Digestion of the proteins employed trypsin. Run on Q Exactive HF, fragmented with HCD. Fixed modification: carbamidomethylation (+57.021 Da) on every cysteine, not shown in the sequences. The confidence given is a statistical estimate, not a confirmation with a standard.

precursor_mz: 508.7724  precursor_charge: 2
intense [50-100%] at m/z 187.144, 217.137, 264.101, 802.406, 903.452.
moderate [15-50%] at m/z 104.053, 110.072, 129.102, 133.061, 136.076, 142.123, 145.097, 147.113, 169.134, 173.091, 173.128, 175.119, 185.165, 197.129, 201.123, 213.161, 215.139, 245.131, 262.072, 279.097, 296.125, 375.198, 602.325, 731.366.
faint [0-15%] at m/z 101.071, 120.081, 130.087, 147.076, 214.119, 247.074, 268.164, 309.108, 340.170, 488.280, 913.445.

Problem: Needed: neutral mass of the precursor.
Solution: Evaluating 2 × (m/z − 1.00728) gives 1015.530 Da.

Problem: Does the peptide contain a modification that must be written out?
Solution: No modifications to list.

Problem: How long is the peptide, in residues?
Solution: Residues: 9.

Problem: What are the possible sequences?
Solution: ITAENIAER, 99%

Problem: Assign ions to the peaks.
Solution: y7 802.406 | y8 903.452 | a2 187.144 | b2-H2O 197.129 | y6 731.366 | b2 215.139 | y1 175.119 | y5 602.325 | y3 375.198 | int. TA 173.091 | int. TA-CO 145.097 | y4 488.280 | b3-H2O 268.164

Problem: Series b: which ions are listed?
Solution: b2.

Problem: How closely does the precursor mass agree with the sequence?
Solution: That is an error of +0.4 ppm, since the calculated m/z is 508.7722.